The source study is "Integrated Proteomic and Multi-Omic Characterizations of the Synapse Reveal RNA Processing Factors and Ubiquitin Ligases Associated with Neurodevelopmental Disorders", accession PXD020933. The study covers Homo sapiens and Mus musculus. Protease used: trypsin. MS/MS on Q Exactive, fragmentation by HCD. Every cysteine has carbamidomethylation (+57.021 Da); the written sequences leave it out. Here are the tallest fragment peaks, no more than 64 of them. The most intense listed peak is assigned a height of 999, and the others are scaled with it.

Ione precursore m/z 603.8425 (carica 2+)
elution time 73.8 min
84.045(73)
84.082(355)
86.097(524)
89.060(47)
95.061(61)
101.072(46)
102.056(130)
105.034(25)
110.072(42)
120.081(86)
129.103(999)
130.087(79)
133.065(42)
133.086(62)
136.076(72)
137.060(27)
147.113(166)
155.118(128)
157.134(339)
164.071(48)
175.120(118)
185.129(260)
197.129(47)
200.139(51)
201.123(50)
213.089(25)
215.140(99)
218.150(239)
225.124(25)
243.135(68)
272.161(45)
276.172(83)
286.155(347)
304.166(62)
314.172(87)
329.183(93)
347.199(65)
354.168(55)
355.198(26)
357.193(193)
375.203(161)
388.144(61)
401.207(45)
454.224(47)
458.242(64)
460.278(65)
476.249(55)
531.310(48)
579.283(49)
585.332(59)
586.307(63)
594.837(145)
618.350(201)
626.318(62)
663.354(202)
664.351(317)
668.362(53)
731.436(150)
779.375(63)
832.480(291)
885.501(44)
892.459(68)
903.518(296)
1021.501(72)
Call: (fo)-FKATISALEAK (confidence 85%)
Formula: C55H91N13O17 | Precursor mass error: +4.0 ppm | Bonds covered: 9 of 10 | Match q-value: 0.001 | Neutral mass: 1205.670 Da | Order not fixed by the main ion series: F1-K2
Fragment matches: 84.045 [E-H2O immonium]; 84.082 [K-NH3 immonium]; 86.097 [L/I immonium]; 102.056 [E immonium]; 120.081 [F immonium]; 129.103 [y1-H2O]; 130.087 [y1-NH3]; 147.113 [y1]; 157.134 [AL-CO internal]; 185.129 [AL internal]; 197.129 [TI-H2O internal]; 200.139 [y2-H2O]; 201.123 [y2-NH3]; 215.140 [TI internal]; 218.150 [y2]; 225.124 [LE-H2O internal]; 243.135 [LE internal]; 272.161 [ISA internal]; 276.172 [a2]; 286.155 [b2-H2O]; 304.166 [b2]; 314.172 [ALE internal]; 329.183 [y3-H2O]; 347.199 [y3]; 357.193 [b3-H2O]; 375.203 [b3]; 401.207 [SALE internal]; 458.242 [b4-H2O]; 460.278 [y4]; 476.249 [b4]; 531.310 [y5]; 594.837 [precursor-H2O++]; 618.350 [y6]; 731.436 [y7]; 832.480 [y8]; 885.501 [y9-H2O]; 903.518 [y9]